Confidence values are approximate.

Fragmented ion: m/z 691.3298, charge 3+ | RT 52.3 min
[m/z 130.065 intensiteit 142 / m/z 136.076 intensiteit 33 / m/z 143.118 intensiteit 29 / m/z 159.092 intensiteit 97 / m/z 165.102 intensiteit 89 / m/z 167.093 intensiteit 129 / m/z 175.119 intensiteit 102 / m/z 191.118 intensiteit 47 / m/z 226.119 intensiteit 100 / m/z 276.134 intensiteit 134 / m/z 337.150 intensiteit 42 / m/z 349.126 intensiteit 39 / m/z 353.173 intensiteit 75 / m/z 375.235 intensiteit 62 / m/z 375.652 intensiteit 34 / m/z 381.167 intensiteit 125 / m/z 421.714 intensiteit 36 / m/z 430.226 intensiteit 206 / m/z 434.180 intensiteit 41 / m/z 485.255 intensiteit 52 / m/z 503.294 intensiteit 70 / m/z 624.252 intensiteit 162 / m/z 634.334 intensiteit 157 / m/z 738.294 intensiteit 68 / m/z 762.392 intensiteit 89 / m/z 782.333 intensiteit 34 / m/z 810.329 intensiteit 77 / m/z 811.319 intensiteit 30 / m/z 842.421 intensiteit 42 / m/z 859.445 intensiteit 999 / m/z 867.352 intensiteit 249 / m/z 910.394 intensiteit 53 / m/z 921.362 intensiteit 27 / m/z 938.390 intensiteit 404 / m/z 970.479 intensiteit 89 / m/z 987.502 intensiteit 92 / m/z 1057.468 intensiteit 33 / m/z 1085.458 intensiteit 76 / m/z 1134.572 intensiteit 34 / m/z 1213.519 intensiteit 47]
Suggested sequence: H(cam)WNEWGAFQPQMQSLR (tentative, 45%); else (cam)-HWNEWGAFQPQMQSLR (speculative, 25%); else anything else (speculative, 30%)
Assigned peaks (best match):
175.12,y1
375.24,y3
503.29,y4
634.33,y5
762.39,y6
859.45,y7
430.23,y7^2+
987.50,y8
1134.57,y9
381.17,b2
624.25,b4
810.33,b5
867.35,b6
434.18,b6^2+
938.39,b7
1085.46,b8
1213.52,b9
842.42,y7-NH3
421.71,y7-NH3^2+
970.48,y8-NH3
485.26,y8-H2O^2+
921.36,b7-NH3
167.09,a1
353.17,a2
782.33,a5
910.39,a7
1057.47,a8
226.12,QP internal
276.13,FQ internal
159.09,imm(W)

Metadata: The specimen is from Homo sapiens. The sample: material: lens fiber cells; extract: urea-insoluble fraction; lens region: inner nucleus. The sample was digested using trypsin. Acquired on Q Exactive with HCD.